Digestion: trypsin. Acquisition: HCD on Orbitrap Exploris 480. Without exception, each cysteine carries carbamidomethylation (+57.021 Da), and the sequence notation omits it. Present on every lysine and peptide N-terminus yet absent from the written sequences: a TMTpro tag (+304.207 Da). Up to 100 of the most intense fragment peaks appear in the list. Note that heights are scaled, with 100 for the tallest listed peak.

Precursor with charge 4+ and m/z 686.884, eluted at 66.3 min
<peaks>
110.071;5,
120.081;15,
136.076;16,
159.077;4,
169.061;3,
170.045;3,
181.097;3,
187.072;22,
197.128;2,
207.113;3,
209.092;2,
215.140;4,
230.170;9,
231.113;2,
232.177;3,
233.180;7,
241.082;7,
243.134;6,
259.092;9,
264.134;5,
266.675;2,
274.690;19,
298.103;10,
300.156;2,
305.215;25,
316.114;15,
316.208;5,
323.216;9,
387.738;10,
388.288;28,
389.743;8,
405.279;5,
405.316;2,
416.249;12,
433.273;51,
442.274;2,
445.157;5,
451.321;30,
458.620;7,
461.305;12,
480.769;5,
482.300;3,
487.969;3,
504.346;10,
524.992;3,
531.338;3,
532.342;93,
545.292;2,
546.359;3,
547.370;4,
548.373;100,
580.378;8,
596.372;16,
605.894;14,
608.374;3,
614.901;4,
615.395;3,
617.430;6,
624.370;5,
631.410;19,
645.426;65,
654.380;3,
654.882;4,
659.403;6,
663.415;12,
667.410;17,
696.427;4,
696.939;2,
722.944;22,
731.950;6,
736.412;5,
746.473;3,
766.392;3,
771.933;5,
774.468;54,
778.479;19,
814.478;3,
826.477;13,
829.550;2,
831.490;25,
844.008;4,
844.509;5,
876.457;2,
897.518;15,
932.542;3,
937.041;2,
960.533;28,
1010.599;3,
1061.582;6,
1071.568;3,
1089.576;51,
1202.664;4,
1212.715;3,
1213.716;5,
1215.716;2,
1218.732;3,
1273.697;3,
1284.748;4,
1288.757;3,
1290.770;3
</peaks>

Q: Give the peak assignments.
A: 451.321 y1 +K; 548.373 y2 +P; 274.690 y2²⁺; 876.457 y4 +FT(ph); 654.882 y5²⁺ +K; 736.412 y6²⁺ +Y; 771.933 y7²⁺ +A; 433.273 b1 +Q; 532.342 b2 +V; 645.426 b3 +L; 774.468 b4 +E; 831.490 b5 +G; 960.533 b6 +E; 1089.576 b7 +E; 1202.664 b8 +I; 1273.697 b9 +A; 631.410 y3-H3PO4; 316.208 y3-H3PO4²⁺; 778.479 y4-H3PO4; 389.743 y4-H3PO4²⁺; 605.894 y5-H3PO4²⁺; 722.944 y7-H3PO4²⁺; 844.008 y9-H3PO4²⁺; 937.041 y11-H3PO4²⁺; 1071.568 b7-H2O; 405.279 a1; 504.346 a2; 617.430 a3; 746.473 a4; 932.542 a6; 1061.582 a7; 159.077 int. EG-CO; 169.061 int. EG-H2O; 187.072 int. EG; 215.140 int. LE-CO; 241.082 int. EE-H2O; 243.134 int. LE; 259.092 int. EE; 298.103 int. EGE-H2O; 300.156 int. LEG; 316.114 int. EGE; 445.157 int. EGEE; 580.378 int. KF; 596.372 int. YK; 667.410 int. AYK; 814.478 int. AYKF; 120.081 imm(F); 136.076 imm(Y); 305.215 cleaved tag; 844.509 y9-H3PO4²⁺ 13C

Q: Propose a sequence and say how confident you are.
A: QVLEGEEIAYKFT(ph)PK
Est. probability: 99%

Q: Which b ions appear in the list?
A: b1, b2, b3, b4, b5, b6, b7, b8 and b9.